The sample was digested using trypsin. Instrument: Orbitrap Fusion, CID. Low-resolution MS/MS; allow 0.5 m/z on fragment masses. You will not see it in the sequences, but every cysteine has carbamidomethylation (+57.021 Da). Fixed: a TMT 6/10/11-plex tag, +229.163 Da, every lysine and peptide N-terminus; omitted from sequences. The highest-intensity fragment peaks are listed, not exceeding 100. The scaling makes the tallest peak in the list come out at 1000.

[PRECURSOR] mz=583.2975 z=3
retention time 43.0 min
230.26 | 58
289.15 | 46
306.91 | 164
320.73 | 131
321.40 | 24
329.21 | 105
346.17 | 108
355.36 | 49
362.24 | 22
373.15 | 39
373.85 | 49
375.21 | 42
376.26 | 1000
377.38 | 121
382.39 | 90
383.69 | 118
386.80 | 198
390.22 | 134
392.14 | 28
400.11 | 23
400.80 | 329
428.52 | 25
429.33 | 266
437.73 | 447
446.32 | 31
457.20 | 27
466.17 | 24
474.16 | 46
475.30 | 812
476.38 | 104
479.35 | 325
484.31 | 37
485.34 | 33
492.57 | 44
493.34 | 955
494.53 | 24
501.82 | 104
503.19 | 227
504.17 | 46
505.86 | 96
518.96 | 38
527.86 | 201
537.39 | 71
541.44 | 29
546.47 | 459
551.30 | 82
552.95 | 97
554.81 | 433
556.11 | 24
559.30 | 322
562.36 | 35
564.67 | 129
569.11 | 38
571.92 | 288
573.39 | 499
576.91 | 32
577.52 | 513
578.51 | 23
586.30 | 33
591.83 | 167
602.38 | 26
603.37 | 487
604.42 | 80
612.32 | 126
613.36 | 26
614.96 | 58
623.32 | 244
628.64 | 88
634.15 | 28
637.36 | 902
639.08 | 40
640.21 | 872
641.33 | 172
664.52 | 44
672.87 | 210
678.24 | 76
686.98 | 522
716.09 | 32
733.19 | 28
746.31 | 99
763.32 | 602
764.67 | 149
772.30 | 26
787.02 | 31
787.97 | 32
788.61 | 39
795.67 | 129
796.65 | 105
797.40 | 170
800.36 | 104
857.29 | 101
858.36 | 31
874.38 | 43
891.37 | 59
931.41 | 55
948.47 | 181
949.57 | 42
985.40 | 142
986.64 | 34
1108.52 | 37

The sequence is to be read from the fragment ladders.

The precursor at m/z 583.2975, charge 3+, has a neutral mass of 1746.871 Da.

y ions read from the C-terminal end; the starting point is water plus a proton (19.018):
y1 376.26: +357.24 = K(+229.16)
y3 603.37: +227.11 = a mass that would fit A + R, or L/I + N, or Q + V
y4 763.32: +159.95 = C(+57.02)
y5 891.37: +128.05 = Q
y6 948.47: +57.10 = G
y7 1108.52: +160.05 = C(+57.02)
Gap from the last y ion to MH+: 639.36 = a gap that this step does not resolve

Reading from the N-terminal end, the b series starts at a proton (1.007):
b1 390.22: +389.21 = C(+57.02) with the terminal +229.16
b2 503.19: +112.97 = L/I
b3 640.21: +137.02 = H
b4 800.36: +160.15 = C(+57.02)
b5 857.29: +56.93 = G
b6 985.40: +128.11 = Q

Putting the steps together: CLHCGQC[227.11]K. This is not a full sequence. Any L could be I.

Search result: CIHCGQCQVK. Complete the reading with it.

QV accounts for the 227.11 gap (calc. 227.127).
Total: 1746.873 Da calculated, 1746.871 Da from the precursor.

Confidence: confident
Peak annotations: y1 (376.26), y3 (603.37), y4 (763.32), y4 2+ (382.39), y5 (891.37), y5 2+ (446.32), y6 (948.47), y7 (1108.52), y7 2+ (554.81), y8 2+ (623.32), b1 (390.22), b2 (503.19), b3 (640.21), b3 2+ (320.73), b4 (800.36), b4 2+ (400.80), b5 (857.29), b5 2+ (429.33), b6 (985.40), b6 2+ (493.34), b7 2+ (573.39), b8 2+ (637.36), b9 2+ (686.98), y3-NH3 (586.30), a1 (362.24), a3 (612.32), y2 or a2 (475.30), b7-NH3 2+ or b7-H2O 2+ (564.67), prec-H2O 3+ (577.52), y1 isotope (377.38), b2 isotope (504.17), y3 isotope (604.42), b3 isotope (641.33), b5 isotope (858.36), y6 isotope (949.57)